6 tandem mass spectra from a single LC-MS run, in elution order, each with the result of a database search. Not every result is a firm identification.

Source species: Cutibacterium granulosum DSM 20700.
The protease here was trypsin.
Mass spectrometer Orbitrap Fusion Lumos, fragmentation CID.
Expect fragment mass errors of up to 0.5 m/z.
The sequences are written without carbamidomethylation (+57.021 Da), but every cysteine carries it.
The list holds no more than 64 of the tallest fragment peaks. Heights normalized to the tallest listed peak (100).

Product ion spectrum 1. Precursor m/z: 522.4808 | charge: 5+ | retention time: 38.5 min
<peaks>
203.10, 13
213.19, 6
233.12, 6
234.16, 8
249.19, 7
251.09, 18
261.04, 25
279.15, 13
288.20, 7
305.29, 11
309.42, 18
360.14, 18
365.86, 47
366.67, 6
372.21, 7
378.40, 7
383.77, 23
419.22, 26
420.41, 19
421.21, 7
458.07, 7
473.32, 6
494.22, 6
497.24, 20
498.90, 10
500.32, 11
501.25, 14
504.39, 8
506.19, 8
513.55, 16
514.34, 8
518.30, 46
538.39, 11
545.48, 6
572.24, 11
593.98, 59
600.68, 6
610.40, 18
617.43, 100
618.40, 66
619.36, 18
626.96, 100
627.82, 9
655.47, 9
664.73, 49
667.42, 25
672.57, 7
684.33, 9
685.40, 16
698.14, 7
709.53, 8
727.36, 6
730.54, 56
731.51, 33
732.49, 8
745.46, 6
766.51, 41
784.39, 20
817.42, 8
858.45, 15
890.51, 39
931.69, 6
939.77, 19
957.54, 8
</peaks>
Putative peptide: GKHKPQYAPHVDTGDFVIVVNASK at M+1
Confidence: 0.85
Elemental formula: C118H183N33O34 | Share of listed intensity explained: 47% | Bonds covered: 8 of 23 | Source protein: Large ribosomal subunit protein uL13 (rplM, U1G9I8) | Species: Cutibacterium granulosum | Precursor neutral mass: 2607.368 Da (M+1 peak)
Labelled peaks:
<peaks>
203.10, 13 none
213.19, 6 none
233.12, 6 none
234.16, 8 y2+
249.19, 7 none
251.09, 18 none
261.04, 25 none
279.15, 13 none
288.20, 7 y3-NH3+
305.29, 11 y3+
309.42, 18 y6++
360.14, 18 none
365.86, 47 y7++
366.67, 6 none
372.21, 7 none
378.40, 7 none
383.77, 23 none
419.22, 26 y4+
420.41, 19 none
421.21, 7 none
458.07, 7 none
473.32, 6 none
494.22, 6 none
497.24, 20 none
498.90, 10 none
500.32, 11 y5-H2O+
501.25, 14 y5-NH3+
504.39, 8 b9++
506.19, 8 none
513.55, 16 none
514.34, 8 none
518.30, 46 y5+
538.39, 11 none
545.48, 6 none
572.24, 11 none
593.98, 59 b16+++
600.68, 6 none
610.40, 18 none
617.43, 100 y6+
618.40, 66 none
619.36, 18 none
626.96, 100 b17+++
627.82, 9 none
655.47, 9 none
664.73, 49 b18+++
667.42, 25 none
672.57, 7 none
684.33, 9 none
685.40, 16 none
698.14, 7 none
709.53, 8 none
727.36, 6 none
730.54, 56 y7+ or b13++
731.51, 33 none
732.49, 8 none
745.46, 6 none
766.51, 41 none
784.39, 20 none
817.42, 8 none
858.45, 15 none
890.51, 39 none
931.69, 6 none
939.77, 19 b17++
957.54, 8 y18-H2O++
</peaks>

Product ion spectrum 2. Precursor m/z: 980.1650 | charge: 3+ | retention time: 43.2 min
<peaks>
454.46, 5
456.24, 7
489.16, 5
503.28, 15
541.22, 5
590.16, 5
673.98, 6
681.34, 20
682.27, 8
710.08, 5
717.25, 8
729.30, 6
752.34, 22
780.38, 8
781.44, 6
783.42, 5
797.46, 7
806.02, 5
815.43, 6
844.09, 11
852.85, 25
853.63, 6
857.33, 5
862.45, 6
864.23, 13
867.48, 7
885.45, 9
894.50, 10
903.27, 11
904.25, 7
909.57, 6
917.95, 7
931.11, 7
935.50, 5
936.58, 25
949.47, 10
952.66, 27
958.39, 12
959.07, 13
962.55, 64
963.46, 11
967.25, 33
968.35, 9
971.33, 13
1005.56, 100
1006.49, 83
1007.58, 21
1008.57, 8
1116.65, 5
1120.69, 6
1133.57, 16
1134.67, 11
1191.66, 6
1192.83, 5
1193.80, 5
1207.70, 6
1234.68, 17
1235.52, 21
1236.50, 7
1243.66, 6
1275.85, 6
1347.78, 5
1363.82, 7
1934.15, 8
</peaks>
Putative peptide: IVLQASSN(deam)AHLGPSSQLTQPQVEEM(ox)TR
Confidence: 0.75
Alternative assignments: IVLQASSNAHLGPSSQLTQPQVEEM(ox)TR at M+1 [0.10]
Source protein: YbjN domain-containing protein (L860_07950, A0A9X5LTS2) | Species: Cutibacterium granulosum | Precursor neutral mass: 2937.473 Da
Labelled peaks for the leading candidate:
<peaks>
454.46, 5 b4+
456.24, 7 none
489.16, 5 none
503.28, 15 none
541.22, 5 none
590.16, 5 none
673.98, 6 none
681.34, 20 y5+
682.27, 8 y5+ M+1
710.08, 5 none
717.25, 8 none
729.30, 6 none
752.34, 22 none
780.38, 8 y6+
781.44, 6 none
783.42, 5 none
797.46, 7 b8-NH3+
806.02, 5 none
815.43, 6 none
844.09, 11 b17-H2O++
852.85, 25 b17++
853.63, 6 none
857.33, 5 none
862.45, 6 none
864.23, 13 none
867.48, 7 b9-H2O+
885.45, 9 b9+
894.50, 10 none
903.27, 11 none
904.25, 7 none
909.57, 6 y25+++
917.95, 7 none
931.11, 7 none
935.50, 5 none
936.58, 25 none
949.47, 10 none
952.66, 27 none
958.39, 12 none
959.07, 13 none
962.55, 64 none
963.46, 11 none
967.25, 33 b19++
968.35, 9 none
971.33, 13 none
1005.56, 100 y8+
1006.49, 83 none
1007.58, 21 none
1008.57, 8 none
1116.65, 5 y9-NH3+
1120.69, 6 none
1133.57, 16 y9+
1134.67, 11 y9+ M+1
1191.66, 6 none
1192.83, 5 none
1193.80, 5 none
1207.70, 6 y22++
1234.68, 17 y10+
1235.52, 21 none
1236.50, 7 none
1243.66, 6 none
1275.85, 6 none
1347.78, 5 y11+
1363.82, 7 y25++
1934.15, 8 b19+
</peaks>

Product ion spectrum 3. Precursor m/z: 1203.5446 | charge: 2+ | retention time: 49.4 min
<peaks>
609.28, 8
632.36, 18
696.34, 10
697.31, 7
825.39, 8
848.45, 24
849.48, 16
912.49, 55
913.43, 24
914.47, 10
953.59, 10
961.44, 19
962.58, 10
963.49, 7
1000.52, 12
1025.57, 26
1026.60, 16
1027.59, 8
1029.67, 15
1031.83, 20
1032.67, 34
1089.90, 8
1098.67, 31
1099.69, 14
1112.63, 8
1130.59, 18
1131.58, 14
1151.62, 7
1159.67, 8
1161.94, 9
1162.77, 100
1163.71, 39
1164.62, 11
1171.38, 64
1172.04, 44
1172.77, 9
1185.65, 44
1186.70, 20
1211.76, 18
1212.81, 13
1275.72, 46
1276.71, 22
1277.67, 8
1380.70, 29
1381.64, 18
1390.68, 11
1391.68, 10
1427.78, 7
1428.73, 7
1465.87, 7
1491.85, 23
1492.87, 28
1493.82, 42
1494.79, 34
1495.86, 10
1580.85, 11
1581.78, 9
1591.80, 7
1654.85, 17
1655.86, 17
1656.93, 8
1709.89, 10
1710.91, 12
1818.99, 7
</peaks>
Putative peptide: INDGTSYYTDIHLSESGMM(ox)VR at M+1
Confidence: 0.50
Alternative assignments: INDGTSYYTDIHLSESGM(ox)MVR at M+1 [0.50]
Precursor neutral mass: 2405.075 Da (M+1 peak)
Labelled peaks for the leading candidate:
<peaks>
609.28, 8 y5+
632.36, 18 none
696.34, 10 y6+
697.31, 7 none
825.39, 8 y7+
848.45, 24 none
849.48, 16 none
912.49, 55 y8+
913.43, 24 y8+ M+1
914.47, 10 b8+
953.59, 10 none
961.44, 19 none
962.58, 10 none
963.49, 7 none
1000.52, 12 none
1025.57, 26 y9+
1026.60, 16 y9+ M+1
1027.59, 8 none
1029.67, 15 none
1031.83, 20 none
1032.67, 34 none
1089.90, 8 y19++
1098.67, 31 none
1099.69, 14 none
1112.63, 8 b10-H2O+
1130.59, 18 b10+
1131.58, 14 b10+ M+1
1151.62, 7 none
1159.67, 8 none
1161.94, 9 none
1162.77, 100 y10+
1163.71, 39 y10+ M+1
1164.62, 11 none
1171.38, 64 none
1172.04, 44 none
1172.77, 9 none
1185.65, 44 none
1186.70, 20 none
1211.76, 18 none
1212.81, 13 none
1275.72, 46 y11+
1276.71, 22 y11+ M+1
1277.67, 8 none
1380.70, 29 b12+
1381.64, 18 b12+ M+1
1390.68, 11 y12+
1391.68, 10 y12+ M+1
1427.78, 7 none
1428.73, 7 none
1465.87, 7 a13+
1491.85, 23 y13+
1492.87, 28 none
1493.82, 42 b13+
1494.79, 34 b13+ M+1
1495.86, 10 none
1580.85, 11 b14+
1581.78, 9 b14+ M+1
1591.80, 7 none
1654.85, 17 y14+
1655.86, 17 y14+ M+1
1656.93, 8 none
1709.89, 10 b15+
1710.91, 12 b15+ M+1
1818.99, 7 none
</peaks>

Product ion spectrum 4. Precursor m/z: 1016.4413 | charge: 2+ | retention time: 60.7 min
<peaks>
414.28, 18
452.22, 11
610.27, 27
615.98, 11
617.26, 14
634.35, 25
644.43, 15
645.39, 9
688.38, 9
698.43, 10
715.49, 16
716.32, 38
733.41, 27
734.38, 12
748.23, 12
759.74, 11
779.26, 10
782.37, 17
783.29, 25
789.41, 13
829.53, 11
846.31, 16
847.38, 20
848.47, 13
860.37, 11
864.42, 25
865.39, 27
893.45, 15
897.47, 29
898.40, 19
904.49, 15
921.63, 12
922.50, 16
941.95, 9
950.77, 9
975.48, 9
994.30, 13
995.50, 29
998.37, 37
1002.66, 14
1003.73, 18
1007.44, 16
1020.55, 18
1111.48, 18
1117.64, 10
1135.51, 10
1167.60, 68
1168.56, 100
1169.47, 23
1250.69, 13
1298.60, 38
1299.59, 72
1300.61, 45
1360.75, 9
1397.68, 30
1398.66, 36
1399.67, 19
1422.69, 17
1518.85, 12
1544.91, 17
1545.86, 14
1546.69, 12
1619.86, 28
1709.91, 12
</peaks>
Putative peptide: NVDGTFVMGVN(deam)DGDYDNAK
Confidence: 0.98
Elemental formula: C85H126N22O34S | Error: +7.5 ppm | Share of listed intensity explained: 53% | Bonds covered: 8 of 18 | Source protein: Glyceraldehyde-3-phosphate dehydrogenase (H641_06730, U1EWK7) | Species: Cutibacterium granulosum | Precursor neutral mass: 2030.868 Da
Labelled peaks:
<peaks>
414.28, 18 none
452.22, 11 none
610.27, 27 y5+
615.98, 11 none
617.26, 14 b6-NH3+
634.35, 25 b6+
644.43, 15 none
645.39, 9 none
688.38, 9 none
698.43, 10 none
715.49, 16 b7-H2O+
716.32, 38 b7-NH3+
733.41, 27 b7+
734.38, 12 b7+ M+1
748.23, 12 none
759.74, 11 none
779.26, 10 none
782.37, 17 y7+
783.29, 25 none
789.41, 13 none
829.53, 11 none
846.31, 16 none
847.38, 20 b8-NH3+
848.47, 13 b8-NH3+ M+1
860.37, 11 none
864.42, 25 b8+
865.39, 27 none
893.45, 15 a9+
897.47, 29 y8+
898.40, 19 y8+ M+1
904.49, 15 b9-NH3+
921.63, 12 none
922.50, 16 none
941.95, 9 none
950.77, 9 none
975.48, 9 none
994.30, 13 none
995.50, 29 none
998.37, 37 none
1002.66, 14 none
1003.73, 18 none
1007.44, 16 parent-H2O++
1020.55, 18 b10+
1111.48, 18 y10+
1117.64, 10 b11-H2O+
1135.51, 10 b11+
1167.60, 68 none
1168.56, 100 y11+
1169.47, 23 y11+ M+1
1250.69, 13 b12+
1298.60, 38 none
1299.59, 72 y12+
1300.61, 45 y12+ M+1
1360.75, 9 none
1397.68, 30 none
1398.66, 36 y13+
1399.67, 19 y13+ M+1
1422.69, 17 b14+
1518.85, 12 none
1544.91, 17 none
1545.86, 14 none
1546.69, 12 none
1619.86, 28 none
1709.91, 12 none
</peaks>

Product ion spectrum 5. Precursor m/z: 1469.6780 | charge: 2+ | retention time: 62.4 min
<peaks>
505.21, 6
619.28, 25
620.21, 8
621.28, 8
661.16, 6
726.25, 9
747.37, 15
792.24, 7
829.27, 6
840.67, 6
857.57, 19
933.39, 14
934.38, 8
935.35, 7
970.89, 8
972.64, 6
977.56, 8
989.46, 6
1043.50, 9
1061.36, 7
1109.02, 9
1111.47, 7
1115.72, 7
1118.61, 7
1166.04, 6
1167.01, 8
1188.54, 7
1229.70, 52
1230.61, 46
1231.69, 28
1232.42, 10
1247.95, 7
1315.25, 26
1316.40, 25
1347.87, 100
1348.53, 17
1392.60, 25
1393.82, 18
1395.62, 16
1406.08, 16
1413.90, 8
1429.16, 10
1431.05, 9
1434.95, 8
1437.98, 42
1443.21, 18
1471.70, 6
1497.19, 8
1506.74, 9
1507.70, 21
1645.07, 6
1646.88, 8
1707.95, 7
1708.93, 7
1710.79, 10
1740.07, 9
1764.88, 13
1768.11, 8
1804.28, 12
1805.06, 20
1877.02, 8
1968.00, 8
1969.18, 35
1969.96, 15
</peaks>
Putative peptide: LMPGQGCILGM(ox)GSIN(deam)YPAQWQGGSDQR
Confidence: 0.55
Alternative assignments: LMPGQGCILGM(ox)GSINYPAQWQGGSDQR at M+1 [0.25]; LMPGQGCILGM(ox)GSINYPAQ(deam)WQGGSDQR [0.10]
Source protein: Alpha-ketoglutarate decarboxylase (kgd, U1F1W3) | Species: Cutibacterium granulosum | Precursor neutral mass: 2937.341 Da
Labelled peaks for the leading candidate:
<peaks>
505.21, 6 y4+
619.28, 25 y6+
620.21, 8 y6+ M+1
621.28, 8 none
661.16, 6 none
726.25, 9 b7-H2O+
747.37, 15 y7+
792.24, 7 none
829.27, 6 a8+
840.67, 6 b8-NH3+
857.57, 19 b8+
933.39, 14 y8+
934.38, 8 y8+ M+1
935.35, 7 none
970.89, 8 none
972.64, 6 none
977.56, 8 none
989.46, 6 none
1043.50, 9 y9-H2O+
1061.36, 7 y9+
1109.02, 9 none
1111.47, 7 none
1115.72, 7 y10-NH3+
1118.61, 7 none
1166.04, 6 none
1167.01, 8 none
1188.54, 7 none
1229.70, 52 y11+
1230.61, 46 y11+ M+1
1231.69, 28 none
1232.42, 10 none
1247.95, 7 none
1315.25, 26 none
1316.40, 25 none
1347.87, 100 y25++
1348.53, 17 none
1392.60, 25 y12+
1393.82, 18 none
1395.62, 16 none
1406.08, 16 none
1413.90, 8 none
1429.16, 10 none
1431.05, 9 none
1434.95, 8 none
1437.98, 42 none
1443.21, 18 none
1471.70, 6 none
1497.19, 8 none
1506.74, 9 none
1507.70, 21 y13+
1645.07, 6 none
1646.88, 8 none
1707.95, 7 y15+
1708.93, 7 y15+ M+1
1710.79, 10 none
1740.07, 9 none
1764.88, 13 y16+
1768.11, 8 none
1804.28, 12 none
1805.06, 20 none
1877.02, 8 none
1968.00, 8 none
1969.18, 35 y18+
1969.96, 15 none
</peaks>

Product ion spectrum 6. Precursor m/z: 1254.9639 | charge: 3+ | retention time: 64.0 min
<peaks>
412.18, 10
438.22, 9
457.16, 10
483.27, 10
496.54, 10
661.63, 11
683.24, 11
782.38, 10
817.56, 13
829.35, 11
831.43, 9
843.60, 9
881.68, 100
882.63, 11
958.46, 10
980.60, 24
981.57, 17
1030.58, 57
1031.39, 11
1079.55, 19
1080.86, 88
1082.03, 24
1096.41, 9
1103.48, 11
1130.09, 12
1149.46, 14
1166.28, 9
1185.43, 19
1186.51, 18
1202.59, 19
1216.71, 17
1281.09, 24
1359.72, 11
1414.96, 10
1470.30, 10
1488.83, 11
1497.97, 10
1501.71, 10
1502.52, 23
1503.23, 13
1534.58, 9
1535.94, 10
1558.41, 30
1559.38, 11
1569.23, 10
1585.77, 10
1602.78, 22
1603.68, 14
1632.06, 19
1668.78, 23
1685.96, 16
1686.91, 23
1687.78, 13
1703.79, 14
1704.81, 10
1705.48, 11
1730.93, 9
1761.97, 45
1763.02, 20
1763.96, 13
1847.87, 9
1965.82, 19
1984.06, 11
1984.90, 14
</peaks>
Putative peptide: QDNAAFLSQNITEAVTPTVPEGYVHVYHQYTIR at M+1
Confidence: 0.80
Precursor neutral mass: 3761.870 Da (M+1 peak)
Labelled peaks:
<peaks>
412.18, 10 b4-NH3+
438.22, 9 none
457.16, 10 none
483.27, 10 b5-NH3+
496.54, 10 none
661.63, 11 none
683.24, 11 none
782.38, 10 none
817.56, 13 y6+
829.35, 11 b8-H2O+
831.43, 9 none
843.60, 9 b16-H2O++
881.68, 100 y14++
882.63, 11 none
958.46, 10 b9-NH3+
980.60, 24 y7+
981.57, 17 none
1030.58, 57 none
1031.39, 11 none
1079.55, 19 y8+
1080.86, 88 y18++
1082.03, 24 none
1096.41, 9 none
1103.48, 11 none
1130.09, 12 y19++
1149.46, 14 none
1166.28, 9 none
1185.43, 19 none
1186.51, 18 none
1202.59, 19 b11+
1216.71, 17 y9+
1281.09, 24 y22++
1359.72, 11 none
1414.96, 10 none
1470.30, 10 none
1488.83, 11 none
1497.97, 10 none
1501.71, 10 y26++
1502.52, 23 none
1503.23, 13 none
1534.58, 9 none
1535.94, 10 none
1558.41, 30 y27++
1559.38, 11 none
1569.23, 10 none
1585.77, 10 b15-NH3+
1602.78, 22 b15+
1603.68, 14 b15+ M+1
1632.06, 19 y28++
1668.78, 23 none
1685.96, 16 none
1686.91, 23 none
1687.78, 13 none
1703.79, 14 b16+
1704.81, 10 b16+ M+1
1705.48, 11 none
1730.93, 9 none
1761.97, 45 y14+
1763.02, 20 y14+ M+1
1763.96, 13 none
1847.87, 9 none
1965.82, 19 none
1984.06, 11 none
1984.90, 14 none
</peaks>